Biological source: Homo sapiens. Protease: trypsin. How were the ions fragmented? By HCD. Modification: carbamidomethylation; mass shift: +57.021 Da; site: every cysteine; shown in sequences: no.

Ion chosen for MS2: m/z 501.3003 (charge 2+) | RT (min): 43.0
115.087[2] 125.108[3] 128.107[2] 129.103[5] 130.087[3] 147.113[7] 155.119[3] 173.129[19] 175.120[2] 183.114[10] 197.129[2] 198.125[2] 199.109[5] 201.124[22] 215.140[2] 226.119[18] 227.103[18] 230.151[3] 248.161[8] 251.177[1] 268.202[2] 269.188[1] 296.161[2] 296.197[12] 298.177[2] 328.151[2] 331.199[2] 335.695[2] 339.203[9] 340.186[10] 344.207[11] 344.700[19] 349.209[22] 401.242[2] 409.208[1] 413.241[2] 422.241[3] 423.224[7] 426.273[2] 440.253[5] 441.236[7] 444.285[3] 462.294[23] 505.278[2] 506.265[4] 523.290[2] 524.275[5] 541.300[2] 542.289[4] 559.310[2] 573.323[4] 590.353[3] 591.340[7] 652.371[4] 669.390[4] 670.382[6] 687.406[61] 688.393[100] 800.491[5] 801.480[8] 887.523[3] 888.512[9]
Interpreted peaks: 147.11 -> y1+ +K | 248.16 -> y2+ +T | 349.21 -> y3+ +T | 462.29 -> y4+ +I | 591.34 -> y5+ +Q(+0.98) | 688.39 -> y6+ +P | 344.70 -> y6++ | 801.48 -> y7+ +I | 401.24 -> y7++ | 888.51 -> y8+ +S | 201.12 -> b2+ +LS | 129.10 -> y1-H2O+ | 130.09 -> y1-NH3+ | 230.15 -> y2-H2O+ | 331.20 -> y3-H2O+ | 444.29 -> y4-H2O+ | 573.32 -> y5-H2O+ | 670.38 -> y6-H2O+ | 335.70 -> y6-H2O++ | 183.11 -> b2-H2O+ | 296.20 -> b3-H2O+ | 173.13 -> a2+ | 197.13 -> IT-H2O internal | 199.11 -> PQ(+0.98)-CO internal | 215.14 -> IT internal | 227.10 -> PQ(+0.98) internal | 298.18 -> SIP internal | 441.24 -> PQ(+0.98)IT internal | 542.29 -> PQ(+0.98)ITT internal
Candidate: LSIPQ(+0.98)ITTK
How sure: 99%
Lower-ranked matches: none close
Elemental formula: C45H80N10O15
Precursor error: +5.6 ppm
Intensity explained: 64%
Precursor neutral mass: 1000.586 Da